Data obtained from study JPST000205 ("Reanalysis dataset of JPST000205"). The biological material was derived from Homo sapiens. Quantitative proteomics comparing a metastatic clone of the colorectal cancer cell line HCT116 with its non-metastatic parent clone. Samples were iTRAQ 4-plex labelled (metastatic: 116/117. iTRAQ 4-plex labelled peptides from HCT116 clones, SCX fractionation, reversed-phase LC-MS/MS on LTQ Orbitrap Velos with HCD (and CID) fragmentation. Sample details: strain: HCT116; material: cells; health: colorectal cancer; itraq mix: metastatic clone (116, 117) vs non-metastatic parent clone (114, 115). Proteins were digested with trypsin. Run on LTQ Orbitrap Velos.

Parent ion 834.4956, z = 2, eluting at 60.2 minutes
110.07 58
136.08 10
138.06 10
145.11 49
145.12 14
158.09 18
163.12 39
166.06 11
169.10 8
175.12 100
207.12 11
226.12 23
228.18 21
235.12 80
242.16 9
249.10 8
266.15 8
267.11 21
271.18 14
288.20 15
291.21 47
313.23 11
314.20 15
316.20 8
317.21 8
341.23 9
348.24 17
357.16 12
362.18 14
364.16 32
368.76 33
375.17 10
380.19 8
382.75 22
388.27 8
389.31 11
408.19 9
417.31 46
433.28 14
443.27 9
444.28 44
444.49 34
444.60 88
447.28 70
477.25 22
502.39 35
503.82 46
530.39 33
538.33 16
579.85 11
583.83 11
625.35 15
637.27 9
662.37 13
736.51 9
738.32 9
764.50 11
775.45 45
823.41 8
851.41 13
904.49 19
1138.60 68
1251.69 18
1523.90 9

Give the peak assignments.
175.12 = y1; 235.12 = internal PH; 447.28 = b5^2+; 1138.60 = y9; 110.07 = immonium H; 145.11 = intact tag; 417.31 = b1; 503.82 = b6^2+; 775.45 = y6; 502.39 = a2; 530.39 = b2; 364.16 = internal PHE; 477.25 = internal LPHE; 267.11 = internal HE; 904.49 = y7; 158.09 = y1-NH3; 1251.69 = y10; 625.35 = b8-H2O^2+; 288.20 = y2; 362.18 = internal HEL-H2O; 271.18 = y2-NH3; 662.37 = y5; 357.16 = internal LC(+57.02)T-H2O; 389.31 = a1; 764.50 = b4; 583.83 = b7^2+; 207.12 = internal PH-CO; 375.17 = internal LC(+57.02)T; 637.27 = internal PHELC(+57.02); 736.51 = a4; 738.32 = internal PHELC(+57.02)T; 380.19 = internal HEL; 249.10 = internal HE-H2O

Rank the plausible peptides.
1) (+144.10)-K(+144.10)LPHELC(+57.02)TLIR (0.99)

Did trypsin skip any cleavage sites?
1, namely after K1.

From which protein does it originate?
Mitochondrial-processing peptidase subunit alpha (PMPCA, Q10713), residues 460 to 470.

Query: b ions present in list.
b1, b2, b4, b5, b6 and b7.

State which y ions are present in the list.
y1, y2, y5, y6, y7, y9 and y10.